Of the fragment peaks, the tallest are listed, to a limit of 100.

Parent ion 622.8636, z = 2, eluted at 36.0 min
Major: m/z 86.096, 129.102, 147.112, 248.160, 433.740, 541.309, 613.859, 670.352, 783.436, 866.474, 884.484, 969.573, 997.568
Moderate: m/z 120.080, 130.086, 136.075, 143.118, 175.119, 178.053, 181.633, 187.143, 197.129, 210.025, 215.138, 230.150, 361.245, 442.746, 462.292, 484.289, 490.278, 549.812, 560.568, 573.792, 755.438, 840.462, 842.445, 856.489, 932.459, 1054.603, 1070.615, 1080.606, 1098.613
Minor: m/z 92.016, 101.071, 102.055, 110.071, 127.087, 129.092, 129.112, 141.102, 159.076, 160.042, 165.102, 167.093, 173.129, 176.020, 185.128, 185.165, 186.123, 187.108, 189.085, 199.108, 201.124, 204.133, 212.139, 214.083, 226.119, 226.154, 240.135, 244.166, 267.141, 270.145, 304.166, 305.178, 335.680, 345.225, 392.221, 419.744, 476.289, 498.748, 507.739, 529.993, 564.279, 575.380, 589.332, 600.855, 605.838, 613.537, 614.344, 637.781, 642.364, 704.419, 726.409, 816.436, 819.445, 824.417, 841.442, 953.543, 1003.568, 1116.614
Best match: (cam)-RVLDELTLTK [low, 50%] / RVLD(cam)ELTLTK [very low, 5%] / other [low, 45%]
The doubt is over which residue is modified.
Observed mass: 1243.713 Da
Marked peaks for the first candidate: imm(L/I) 86.096; imm(E) 102.055; y1-H2O+ 129.102; imm(R) 129.112; y1-NH3+ 130.086; y1+ 147.112; LT-CO internal 187.143; LT-H2O internal 197.129; LT internal 215.138; y2-H2O+ 230.150; y2+ 248.160; b5++ 335.680; y3+ 361.245; b6++ 392.221; b7-H2O++ 433.740; b7++ 442.746; y4+ 462.292; b8-H2O++ 490.278; b4+ 541.309; b9++ 549.812; y5+ 575.380; parent-H2O++ 613.859; b5+ 670.352; y6+ 704.419; a6+ 755.438; b6+ 783.436; y7+ 819.445; a7+ 856.489; b7-H2O+ 866.474; b7+ 884.484; a8+ 969.573; b8+ 997.568; a9+ 1070.615; b9-H2O+ 1080.606; b9+ 1098.613

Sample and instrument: Material from Mus musculus was analysed. Experimental condition: material: keratinocytes; genotype: Cre-inducible TurboID-MAP3K1 transgenic. enzyme=trypsin. How were the spectra acquired? On Orbitrap Eclipse, using HCD.